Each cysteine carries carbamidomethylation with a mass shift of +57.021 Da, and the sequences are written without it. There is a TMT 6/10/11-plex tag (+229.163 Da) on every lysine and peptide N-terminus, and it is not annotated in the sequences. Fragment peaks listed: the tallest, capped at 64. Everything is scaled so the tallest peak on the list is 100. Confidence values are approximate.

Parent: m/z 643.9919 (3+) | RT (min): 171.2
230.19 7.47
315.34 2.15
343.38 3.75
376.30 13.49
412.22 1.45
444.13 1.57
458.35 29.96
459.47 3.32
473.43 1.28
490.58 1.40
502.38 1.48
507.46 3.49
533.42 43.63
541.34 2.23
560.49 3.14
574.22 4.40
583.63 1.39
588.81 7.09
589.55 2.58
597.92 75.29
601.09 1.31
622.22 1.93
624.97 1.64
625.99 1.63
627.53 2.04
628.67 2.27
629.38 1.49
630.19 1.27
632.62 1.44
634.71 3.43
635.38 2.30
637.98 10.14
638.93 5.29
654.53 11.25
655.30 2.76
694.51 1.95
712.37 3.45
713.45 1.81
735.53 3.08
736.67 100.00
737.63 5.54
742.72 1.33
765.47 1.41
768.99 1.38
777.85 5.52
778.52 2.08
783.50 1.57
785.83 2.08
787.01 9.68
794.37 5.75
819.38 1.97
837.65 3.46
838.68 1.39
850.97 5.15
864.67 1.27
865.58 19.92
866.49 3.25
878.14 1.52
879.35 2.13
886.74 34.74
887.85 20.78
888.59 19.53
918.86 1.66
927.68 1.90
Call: IDYDEFLEFMK with a sodium ion in place of a proton (+21.982 Da) (unlocalised), probability 0.90
Protein match: Troponin C, slow skeletal and cardiac muscles (Tnnc1, P19123)
Protein positions: 148-158
Protein's organism: Mus musculus
Precursor neutral mass: 1928.954 Da
Assigned peaks:
ion	m/z
a1+	315.34
b1+	343.38
y1+	376.30
b2+	458.35
b2+ 13C	459.47
y2+	507.46
y6++	533.42
y7++	597.92
y3+	654.53
b9++	712.37
b4+ or y9++	736.67
b5+	865.58
b5+ 13C	866.49

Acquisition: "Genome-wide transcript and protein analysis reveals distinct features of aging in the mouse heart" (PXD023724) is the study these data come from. Taxonomy: Mus musculus. Recorded for this sample: strain: Diversity Outbred; material: heart; mixed in run: 10 mice of ages 6, 12 and 18 months, both sexes. Protein cleavage by trypsin. Mass spectrometer Orbitrap Fusion, fragmentation CID. Low-resolution MS/MS; allow 0.5 m/z on fragment masses.